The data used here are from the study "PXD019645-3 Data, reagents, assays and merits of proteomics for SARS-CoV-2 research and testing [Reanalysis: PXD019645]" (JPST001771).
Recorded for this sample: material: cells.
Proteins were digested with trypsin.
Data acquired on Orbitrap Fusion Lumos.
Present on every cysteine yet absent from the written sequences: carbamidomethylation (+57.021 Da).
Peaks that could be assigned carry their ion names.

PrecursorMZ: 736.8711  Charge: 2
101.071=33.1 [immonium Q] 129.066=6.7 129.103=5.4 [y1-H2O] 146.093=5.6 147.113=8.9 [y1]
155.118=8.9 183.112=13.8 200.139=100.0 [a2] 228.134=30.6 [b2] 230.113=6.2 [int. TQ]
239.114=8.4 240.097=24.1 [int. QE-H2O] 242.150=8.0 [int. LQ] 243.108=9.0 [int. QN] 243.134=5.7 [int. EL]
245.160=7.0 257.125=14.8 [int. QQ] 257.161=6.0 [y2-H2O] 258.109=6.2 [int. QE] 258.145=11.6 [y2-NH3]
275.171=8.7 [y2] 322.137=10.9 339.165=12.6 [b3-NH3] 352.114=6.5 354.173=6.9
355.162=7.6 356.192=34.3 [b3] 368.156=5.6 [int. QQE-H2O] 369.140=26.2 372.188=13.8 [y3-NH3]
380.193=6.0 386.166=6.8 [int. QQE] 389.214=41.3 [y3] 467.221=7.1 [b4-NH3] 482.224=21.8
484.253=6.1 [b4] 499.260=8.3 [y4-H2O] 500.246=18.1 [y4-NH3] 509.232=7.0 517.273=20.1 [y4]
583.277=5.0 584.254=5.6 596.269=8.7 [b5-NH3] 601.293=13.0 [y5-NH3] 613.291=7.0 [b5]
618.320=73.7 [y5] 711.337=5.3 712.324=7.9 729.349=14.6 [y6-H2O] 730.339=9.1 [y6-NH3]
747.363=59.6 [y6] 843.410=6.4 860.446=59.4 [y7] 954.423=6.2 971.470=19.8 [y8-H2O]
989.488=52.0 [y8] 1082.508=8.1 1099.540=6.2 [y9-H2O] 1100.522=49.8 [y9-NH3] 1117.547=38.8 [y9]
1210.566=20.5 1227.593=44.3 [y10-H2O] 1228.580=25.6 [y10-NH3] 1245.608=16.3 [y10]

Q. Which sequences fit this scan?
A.
1. NLQQELETQNQK [confident, 99%]

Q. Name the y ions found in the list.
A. y1, y2, y3, y4, y5, y6, y7, y8, y9 and y10.

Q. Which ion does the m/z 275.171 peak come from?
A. m/z 275.171 represents y2, namely the last 2 residues (QK), charge 1+.

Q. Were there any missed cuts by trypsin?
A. It has none.